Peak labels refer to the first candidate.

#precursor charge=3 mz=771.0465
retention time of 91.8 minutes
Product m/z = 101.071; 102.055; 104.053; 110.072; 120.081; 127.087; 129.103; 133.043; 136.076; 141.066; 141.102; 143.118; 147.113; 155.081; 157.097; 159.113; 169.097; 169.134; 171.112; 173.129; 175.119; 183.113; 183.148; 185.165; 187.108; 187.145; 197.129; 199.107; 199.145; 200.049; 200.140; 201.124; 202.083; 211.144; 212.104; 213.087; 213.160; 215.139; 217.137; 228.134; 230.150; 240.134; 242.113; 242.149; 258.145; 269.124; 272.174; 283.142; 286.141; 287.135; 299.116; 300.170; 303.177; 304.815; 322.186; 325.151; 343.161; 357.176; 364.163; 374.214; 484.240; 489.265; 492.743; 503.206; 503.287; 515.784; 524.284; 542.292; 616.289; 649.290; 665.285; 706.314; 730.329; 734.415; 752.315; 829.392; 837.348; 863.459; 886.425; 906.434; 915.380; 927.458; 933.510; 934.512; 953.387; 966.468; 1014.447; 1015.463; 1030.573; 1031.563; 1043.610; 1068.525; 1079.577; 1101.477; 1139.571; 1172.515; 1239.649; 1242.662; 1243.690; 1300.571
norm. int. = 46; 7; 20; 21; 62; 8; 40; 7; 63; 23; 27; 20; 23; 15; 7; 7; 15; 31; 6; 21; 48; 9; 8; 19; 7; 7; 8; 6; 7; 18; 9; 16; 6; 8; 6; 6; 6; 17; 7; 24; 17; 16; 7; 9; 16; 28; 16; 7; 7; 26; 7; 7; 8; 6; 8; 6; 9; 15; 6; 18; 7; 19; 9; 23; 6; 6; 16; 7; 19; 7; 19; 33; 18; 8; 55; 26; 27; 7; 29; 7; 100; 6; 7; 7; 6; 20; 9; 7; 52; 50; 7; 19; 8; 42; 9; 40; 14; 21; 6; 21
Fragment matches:
* 175.119 = y1+
* 303.177 = y2+
* 374.214 = y3+
* 665.285 = y5+
* 752.315 = y6+
* 915.380 = y7+
* 1014.447 = y8+
* 1101.477 = y9+
* 1172.515 = y10+
* 1300.571 = y11+
* 287.135 = b3+
* 542.292 = b6+
* 141.066 = b2-H2O+
* 269.124 = b3-H2O+
* 524.284 = b6-H2O+
* 228.134 = internal GVA
* 240.134 = internal ASV-H2O
* 242.149 = internal ALG
* 258.145 = internal ASV
* 286.141 = internal LGD
* 357.176 = internal DLQ
* 101.071 = imm Q
* 104.053 = imm M
* 133.043 = imm C(cam)
* 136.076 = imm Y
First choice: GTQVGVALGDLQASVYSC(+57.02)MAQR (secure, 99%)
PTMs: carbamidomethylation on C18; Intensity explained: 39%; Neutral mass: 2310.118 Da; Order not shown by the fragments: G1-Q3, V4-V6, A7-L11, C18-M19

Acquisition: Organism: Homo sapiens. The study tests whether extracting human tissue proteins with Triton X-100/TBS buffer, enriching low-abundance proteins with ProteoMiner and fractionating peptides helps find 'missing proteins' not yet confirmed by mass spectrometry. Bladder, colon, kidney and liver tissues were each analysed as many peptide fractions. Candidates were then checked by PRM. The sample: material: liver tissue; method: LC-MS/MS, Q Exactive HF. The proteins had been digested by trypsin. Acquired with HCD fragmentation.